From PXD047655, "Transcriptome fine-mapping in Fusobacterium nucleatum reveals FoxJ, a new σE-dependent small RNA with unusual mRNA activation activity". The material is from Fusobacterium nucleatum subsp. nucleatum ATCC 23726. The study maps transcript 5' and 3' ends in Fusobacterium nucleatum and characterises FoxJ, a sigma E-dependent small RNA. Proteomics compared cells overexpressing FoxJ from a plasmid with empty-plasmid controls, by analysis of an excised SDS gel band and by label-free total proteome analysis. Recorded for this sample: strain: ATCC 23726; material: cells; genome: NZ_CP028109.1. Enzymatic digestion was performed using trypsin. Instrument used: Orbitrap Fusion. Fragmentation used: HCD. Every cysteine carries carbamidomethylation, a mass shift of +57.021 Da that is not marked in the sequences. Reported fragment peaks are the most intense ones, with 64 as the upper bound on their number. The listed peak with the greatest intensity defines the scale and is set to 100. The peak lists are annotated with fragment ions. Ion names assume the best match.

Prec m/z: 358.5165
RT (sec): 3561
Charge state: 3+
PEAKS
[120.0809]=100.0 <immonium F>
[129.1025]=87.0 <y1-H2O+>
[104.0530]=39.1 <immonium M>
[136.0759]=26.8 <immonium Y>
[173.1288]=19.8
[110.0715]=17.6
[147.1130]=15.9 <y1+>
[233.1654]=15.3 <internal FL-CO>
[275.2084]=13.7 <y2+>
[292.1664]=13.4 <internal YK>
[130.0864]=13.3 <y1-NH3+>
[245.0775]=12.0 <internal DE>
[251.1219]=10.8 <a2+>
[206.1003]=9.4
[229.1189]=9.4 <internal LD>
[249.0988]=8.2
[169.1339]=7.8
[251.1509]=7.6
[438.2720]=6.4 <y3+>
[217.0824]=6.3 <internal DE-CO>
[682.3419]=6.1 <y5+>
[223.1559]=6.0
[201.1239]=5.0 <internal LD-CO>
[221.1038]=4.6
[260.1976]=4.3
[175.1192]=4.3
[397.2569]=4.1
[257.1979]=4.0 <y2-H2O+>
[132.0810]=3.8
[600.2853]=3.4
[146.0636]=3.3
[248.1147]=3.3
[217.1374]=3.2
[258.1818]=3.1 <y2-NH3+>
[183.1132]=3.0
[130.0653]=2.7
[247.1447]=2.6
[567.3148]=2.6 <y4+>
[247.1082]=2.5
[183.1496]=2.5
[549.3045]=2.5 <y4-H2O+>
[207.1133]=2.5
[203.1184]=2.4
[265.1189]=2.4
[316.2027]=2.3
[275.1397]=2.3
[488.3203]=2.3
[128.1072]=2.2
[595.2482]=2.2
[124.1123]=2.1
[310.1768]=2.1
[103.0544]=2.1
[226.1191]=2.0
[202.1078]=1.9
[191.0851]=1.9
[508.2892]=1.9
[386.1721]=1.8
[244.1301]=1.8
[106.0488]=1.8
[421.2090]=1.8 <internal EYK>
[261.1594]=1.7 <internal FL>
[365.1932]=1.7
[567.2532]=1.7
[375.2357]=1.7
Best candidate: MFLDEYKK (confident)
Molecular formula: C50H76N10O14S
Monoisotopic mass: 1072.5263 Da
Bonds covered: 5 of 7
Neutral mass: 1072.528 Da